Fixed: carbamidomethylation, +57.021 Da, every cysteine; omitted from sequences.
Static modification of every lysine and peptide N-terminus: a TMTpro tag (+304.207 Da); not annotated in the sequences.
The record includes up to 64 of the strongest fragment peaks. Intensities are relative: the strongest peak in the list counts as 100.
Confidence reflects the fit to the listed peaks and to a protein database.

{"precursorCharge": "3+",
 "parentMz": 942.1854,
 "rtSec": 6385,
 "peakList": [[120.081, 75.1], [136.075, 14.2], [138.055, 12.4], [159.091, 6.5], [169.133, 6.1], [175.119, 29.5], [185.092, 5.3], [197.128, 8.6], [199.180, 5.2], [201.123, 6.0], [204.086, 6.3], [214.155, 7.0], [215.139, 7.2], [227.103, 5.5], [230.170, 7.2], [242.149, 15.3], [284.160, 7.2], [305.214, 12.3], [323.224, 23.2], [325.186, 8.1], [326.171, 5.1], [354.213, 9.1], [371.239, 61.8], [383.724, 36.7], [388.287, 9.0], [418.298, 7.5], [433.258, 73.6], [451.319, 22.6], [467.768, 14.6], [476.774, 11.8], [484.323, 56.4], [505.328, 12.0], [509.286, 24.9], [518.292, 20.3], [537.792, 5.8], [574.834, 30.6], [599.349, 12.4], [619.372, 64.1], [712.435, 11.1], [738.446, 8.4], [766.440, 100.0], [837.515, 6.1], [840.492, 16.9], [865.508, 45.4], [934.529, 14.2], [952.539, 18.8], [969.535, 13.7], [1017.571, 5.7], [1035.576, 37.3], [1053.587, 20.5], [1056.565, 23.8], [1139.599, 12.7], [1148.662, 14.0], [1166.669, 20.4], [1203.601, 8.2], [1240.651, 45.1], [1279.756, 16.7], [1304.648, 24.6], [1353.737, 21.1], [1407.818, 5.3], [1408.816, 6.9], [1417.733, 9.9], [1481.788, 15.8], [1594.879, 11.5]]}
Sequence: SLNFVSTLLQITM(ox)SEQLDLPVR, very strong
Modifications: oxidation on M13
Molecular formula: C119[13C]7H211N29[15N]2O39S
Matched intensity: 71%
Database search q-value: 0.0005
Protein match: Importin-7 (IPO7, O95373)
Location: 32-53
Organism: Homo sapiens
Residues the ladder does not order: S1-L2, P20-V21
Annotation:
m/z 175.119: y1
m/z 371.239: y3
m/z 484.323: y4
m/z 599.349: y5
m/z 712.435: y6
m/z 840.492: y7
m/z 969.535: y8
m/z 1056.565: y9
m/z 1203.601: y10
m/z 1304.648: y11
m/z 1417.733: y12
m/z 505.328: b2
m/z 619.372: b3
m/z 766.440: b4
m/z 865.508: b5
m/z 952.539: b6
m/z 1053.587: b7
m/z 1166.669: b8
m/z 1279.756: b9
m/z 1407.818: b10
m/z 354.213: y3-NH3
m/z 1139.599: y10-CH4SO
m/z 1240.651: y11-CH4SO
m/z 1353.737: y12-CH4SO
m/z 1481.788: y13-CH4SO
m/z 1594.879: y14-CH4SO
m/z 934.529: b6-H2O
m/z 1035.576: b7-H2O
m/z 1148.662: b8-H2O
m/z 738.446: a4
m/z 837.515: a5
m/z 169.133: internal-PV-CO
m/z 197.128: internal-PV
m/z 214.155: internal-LQ-CO
m/z 215.139: internal-TL
m/z 242.149: internal-LQ
m/z 326.171: internal-DLP
m/z 120.081: imm(F)
m/z 305.214: intact tag
m/z 1408.816: b10 iso1

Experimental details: The biological source of the sample is Homo sapiens. Digestion was done with trypsin. MS2 spectra: HCD, acquired on Orbitrap Exploris 480.